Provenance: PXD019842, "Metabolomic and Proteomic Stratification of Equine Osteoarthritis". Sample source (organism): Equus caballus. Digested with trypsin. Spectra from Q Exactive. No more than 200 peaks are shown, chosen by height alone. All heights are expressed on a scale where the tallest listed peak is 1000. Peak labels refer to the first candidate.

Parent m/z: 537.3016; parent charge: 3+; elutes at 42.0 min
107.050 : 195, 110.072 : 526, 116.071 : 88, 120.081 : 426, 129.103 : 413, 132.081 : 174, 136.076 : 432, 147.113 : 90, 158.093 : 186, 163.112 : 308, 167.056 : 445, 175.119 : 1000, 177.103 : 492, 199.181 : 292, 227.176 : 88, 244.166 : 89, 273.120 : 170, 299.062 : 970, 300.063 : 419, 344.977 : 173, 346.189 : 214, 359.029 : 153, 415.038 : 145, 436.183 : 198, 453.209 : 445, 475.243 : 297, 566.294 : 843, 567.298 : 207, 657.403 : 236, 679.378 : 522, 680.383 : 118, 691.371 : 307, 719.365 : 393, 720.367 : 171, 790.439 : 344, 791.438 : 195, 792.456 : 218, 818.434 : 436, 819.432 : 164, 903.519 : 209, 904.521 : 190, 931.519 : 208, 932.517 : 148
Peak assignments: 175.119 [y1] | 566.294 [y4] | 679.378 [y5] | 177.103 [a1] | 453.209 [y3] | 818.434 [b6] | 136.076 [imm Y] | 120.081 [imm F] | 719.365 [b5] | 790.439 [a6] | 691.371 [a5] | 475.243 [b3] | 199.181 [internal-LI-CO] | 792.456 [y6] | 903.519 [a7] | 931.519 [b7] | 567.298 [y4 M+1] | 436.183 [y3-NH3] | 791.438 [a6 M+1] | 904.521 [a7 M+1] | 158.093 [y1-NH3] | 720.367 [b5 M+1] | 273.120 [y2-NH3] | 819.432 [b6 M+1] | 932.517 [b7 M+1] | 680.383 [y5 M+1] | 227.176 [internal-LI]
Interpretation: (+57.02)-FNRPFVLIIYDR
ID confidence: 70%
Observed mass: 1608.883 Da